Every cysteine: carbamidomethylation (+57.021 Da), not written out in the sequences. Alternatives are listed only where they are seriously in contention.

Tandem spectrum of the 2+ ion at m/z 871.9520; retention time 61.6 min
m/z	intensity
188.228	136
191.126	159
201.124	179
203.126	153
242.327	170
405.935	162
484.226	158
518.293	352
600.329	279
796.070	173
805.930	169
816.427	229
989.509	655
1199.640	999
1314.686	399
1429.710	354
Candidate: LSLDDPIGDWITELR
Chance of being right: 0.90
Share of listed intensity explained: 68%; Order taken from the database: L1-S2, P6-I7, G8-I11, T12-R15
Matched peaks:
518.293 y4
989.509 y8
1199.640 y10 +PI
600.329 y10²⁺
1314.686 y11 +D
1429.710 y12 +D
201.124 b2 +LS

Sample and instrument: The biological material was derived from Ferrimicrobium acidiphilum DSM 19497. Conditions of this sample: strain: DSM 19497; material: cells. Enzyme: trypsin. The instrument was Orbitrap Fusion, and the fragmentation method was HCD.